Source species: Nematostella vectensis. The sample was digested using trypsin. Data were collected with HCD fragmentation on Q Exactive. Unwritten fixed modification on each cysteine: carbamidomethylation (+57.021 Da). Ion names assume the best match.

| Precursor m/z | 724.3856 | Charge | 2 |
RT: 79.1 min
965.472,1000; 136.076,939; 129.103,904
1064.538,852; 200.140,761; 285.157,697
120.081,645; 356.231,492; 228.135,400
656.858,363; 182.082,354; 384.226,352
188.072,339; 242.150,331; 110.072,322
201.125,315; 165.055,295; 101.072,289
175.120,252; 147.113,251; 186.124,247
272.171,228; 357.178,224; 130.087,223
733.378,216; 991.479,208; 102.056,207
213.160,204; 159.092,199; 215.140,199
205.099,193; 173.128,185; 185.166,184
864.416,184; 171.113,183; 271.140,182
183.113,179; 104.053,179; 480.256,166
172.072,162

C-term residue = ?
R = arginine.

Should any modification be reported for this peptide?
No, there is none to report.

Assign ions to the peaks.
y1 +R at 175.12, y6 at 733.38, y7 +M at 864.42, y8 +T at 965.47, y9 +V at 1064.54, b2 +LG at 171.11, b3 +N at 285.16, b4 +V at 384.23, a4 at 356.23, int GNV at 271.14, imm Q at 101.07, imm M at 104.05

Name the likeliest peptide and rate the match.
LGNVVTMDQTITR
Conf.: 99%

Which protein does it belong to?
L-type lectin-like domain-containing protein (NEMVEDRAFT_v1g129670, A7SS96), residues 330 to 342.

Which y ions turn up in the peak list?
y1, y6, y7, y8 and y9.

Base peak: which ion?
m/z 965.472 is identified as y8, representing the last 8 residues (TMDQTITR), charge 1+.

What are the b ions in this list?
b2, b3 and b4.